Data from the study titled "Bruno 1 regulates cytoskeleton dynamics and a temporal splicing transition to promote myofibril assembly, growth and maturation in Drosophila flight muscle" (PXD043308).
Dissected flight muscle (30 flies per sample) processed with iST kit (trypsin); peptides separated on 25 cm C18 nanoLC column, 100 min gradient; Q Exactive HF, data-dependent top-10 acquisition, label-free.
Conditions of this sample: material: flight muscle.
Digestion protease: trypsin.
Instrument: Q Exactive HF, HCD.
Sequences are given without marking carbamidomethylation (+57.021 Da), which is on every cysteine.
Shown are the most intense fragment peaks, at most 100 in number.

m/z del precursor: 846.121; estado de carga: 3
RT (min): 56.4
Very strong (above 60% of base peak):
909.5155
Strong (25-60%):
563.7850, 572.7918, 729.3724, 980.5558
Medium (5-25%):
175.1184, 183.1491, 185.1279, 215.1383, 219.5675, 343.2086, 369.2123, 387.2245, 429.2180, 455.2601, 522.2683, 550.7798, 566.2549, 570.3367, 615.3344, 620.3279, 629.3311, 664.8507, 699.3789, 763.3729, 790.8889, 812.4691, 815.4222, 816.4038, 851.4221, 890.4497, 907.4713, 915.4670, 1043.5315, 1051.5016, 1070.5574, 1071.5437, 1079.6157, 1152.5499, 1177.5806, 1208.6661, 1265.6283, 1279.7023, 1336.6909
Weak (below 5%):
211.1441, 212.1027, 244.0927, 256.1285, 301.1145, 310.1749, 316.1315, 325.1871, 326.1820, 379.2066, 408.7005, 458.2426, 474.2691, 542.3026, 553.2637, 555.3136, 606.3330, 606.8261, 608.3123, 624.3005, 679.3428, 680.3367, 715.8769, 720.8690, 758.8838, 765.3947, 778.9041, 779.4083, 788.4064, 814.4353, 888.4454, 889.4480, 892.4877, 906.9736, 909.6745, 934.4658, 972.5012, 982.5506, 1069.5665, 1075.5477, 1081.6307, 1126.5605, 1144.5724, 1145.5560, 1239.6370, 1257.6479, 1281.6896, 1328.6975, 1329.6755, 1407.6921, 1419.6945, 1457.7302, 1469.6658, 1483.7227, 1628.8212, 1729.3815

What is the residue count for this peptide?
Residues: 23.

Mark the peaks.
175.1184 (y1 +R), 343.2086 (y3 +PA), 570.3367 (y5 +VQ), 699.3789 (y6 +E), 812.4691 (y7 +I), 909.5155 (y8 +P), 455.2601 (y8++), 980.5558 (y9 +A), 1079.6157 (y10 +V), 1208.6661 (y11 +E), 1279.7023 (y12 +A), 185.1279 (b2 +LA), 566.2549 (b5 +EHD), 679.3428 (b6 +L), 816.4038 (b7 +H), 408.7005 (b7++), 915.4670 (b8 +V), 458.2426 (b8++), 1043.5315 (b9 +Q), 522.2683 (b9++), 1144.5724 (b10 +T), 572.7918 (b10++), 1257.6479 (b11 +I), 629.3311 (b11++), 1328.6975 (b12 +A), 664.8507 (b12++), 1457.7302 (b13 +E), 729.3724 (b13++), 778.9041 (b14++ +V), 814.4353 (b15++ +A), 326.1820 (y3-NH3), 892.4877 (y8-NH3), 1126.5605 (b10-H2O), 563.7850 (b10-H2O++), 1239.6370 (b11-H2O), 620.3279 (b11-H2O++), 720.8690 (b13-NH3++), 788.4064 (a7), 183.1491 (int(PI-CO)), 211.1441 (int(PI)), 215.1383 (int(TI)), 325.1871 (int(VQP)), 779.4083 (b14++ isotope)

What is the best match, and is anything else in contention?
#1 LAEHDLHVQTIAEVAPIEVQPAR (99%)

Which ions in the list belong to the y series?
y1, y3, y5, y6, y7, y8, y9, y10, y11 and y12.

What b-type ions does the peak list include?
b2, b5, b6, b7, b8, b9, b10, b11, b12, b13, b14 and b15.

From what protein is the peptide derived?
Probable phosphorylase b kinase regulatory subunit alpha (CG7766, Q9W391), residues 455 to 477 (shared; other genes: 2).